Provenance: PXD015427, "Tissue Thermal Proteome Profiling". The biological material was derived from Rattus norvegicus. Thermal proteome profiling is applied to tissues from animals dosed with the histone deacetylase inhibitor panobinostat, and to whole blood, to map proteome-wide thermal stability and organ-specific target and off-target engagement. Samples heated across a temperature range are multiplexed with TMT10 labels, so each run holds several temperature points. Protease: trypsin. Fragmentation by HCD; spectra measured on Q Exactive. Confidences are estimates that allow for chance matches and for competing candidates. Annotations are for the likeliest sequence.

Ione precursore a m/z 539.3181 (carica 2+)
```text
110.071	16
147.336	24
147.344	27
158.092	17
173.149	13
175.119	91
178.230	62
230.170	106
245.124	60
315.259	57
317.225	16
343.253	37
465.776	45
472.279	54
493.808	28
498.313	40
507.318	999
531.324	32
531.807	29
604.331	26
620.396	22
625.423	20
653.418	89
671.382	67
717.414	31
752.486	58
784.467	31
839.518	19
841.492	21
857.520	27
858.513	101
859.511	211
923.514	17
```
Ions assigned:
175.119: y1
531.324: y5
343.253: b1
604.331: b4
717.414: b5
158.092: y1-NH3
245.124: y2-NH3
671.382: y7-CH4SO
653.418: b5-CH4SO
752.486: b6-CH4SO
839.518: b7-CH4SO
315.259: a1
507.318: precursor-CH4SO²⁺
230.170: tag ion
Rank 1: (tmt)-LGM(ox)GLVSR, probability 90%
Formula: C43[13C]4H85N12[15N]O13S; Explained intensity: 68%; Bonds covered: 5 of 7; Measured neutral mass: 1076.622 Da; Order not shown by the fragments: G2-M3, V6-S7